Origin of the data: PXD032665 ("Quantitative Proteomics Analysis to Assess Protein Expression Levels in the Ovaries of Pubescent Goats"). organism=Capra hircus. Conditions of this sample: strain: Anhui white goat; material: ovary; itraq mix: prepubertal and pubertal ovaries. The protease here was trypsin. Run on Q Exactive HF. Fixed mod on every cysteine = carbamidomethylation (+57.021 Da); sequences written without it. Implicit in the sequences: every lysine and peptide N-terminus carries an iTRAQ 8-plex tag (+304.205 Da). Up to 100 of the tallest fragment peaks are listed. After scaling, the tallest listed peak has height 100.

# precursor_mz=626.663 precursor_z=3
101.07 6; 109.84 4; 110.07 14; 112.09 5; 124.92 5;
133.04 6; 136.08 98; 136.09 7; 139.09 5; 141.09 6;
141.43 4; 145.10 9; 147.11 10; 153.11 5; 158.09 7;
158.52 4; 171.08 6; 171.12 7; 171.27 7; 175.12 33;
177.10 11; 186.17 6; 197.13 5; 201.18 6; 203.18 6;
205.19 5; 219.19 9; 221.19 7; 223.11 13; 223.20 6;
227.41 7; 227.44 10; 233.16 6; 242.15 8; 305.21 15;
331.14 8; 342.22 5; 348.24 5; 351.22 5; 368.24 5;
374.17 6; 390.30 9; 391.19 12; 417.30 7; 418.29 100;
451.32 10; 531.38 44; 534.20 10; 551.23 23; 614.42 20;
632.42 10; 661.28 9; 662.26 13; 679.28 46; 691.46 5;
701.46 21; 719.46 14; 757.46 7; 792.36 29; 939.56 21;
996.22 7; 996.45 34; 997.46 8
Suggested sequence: LLTSYGFIQCSER, confident
Mods: only the fixed ones
Calculated mass: 1876.9660 Da
Cleavages seen: 11 of 12
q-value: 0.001
Precursor neutral mass: 1876.967 Da
Order taken from the database: S11-E12
Fragment ions: imm(Q) 101.07 | imm(C(cam)) 133.04 | imm(Y) 136.08 | y(1)-NH3 158.09 | y(1) 175.12 | cleaved tag 305.21 | y(5)-H2O²⁺ 331.14 | y(3)-NH3 374.17 | a(1) 390.30 | y(3) 391.19 | b(1) 418.29 | b(2) 531.38 | y(4)-NH3 534.20 | y(4) 551.23 | b(3)-H2O 614.42 | b(3) 632.42 | y(5)-H2O 661.28 | y(5)-NH3 662.26 | y(5) 679.28 | a(4) 691.46 | b(4)-H2O 701.46 | b(4) 719.46 | y(6) 792.36 | b(6) 939.56 | y(8) 996.45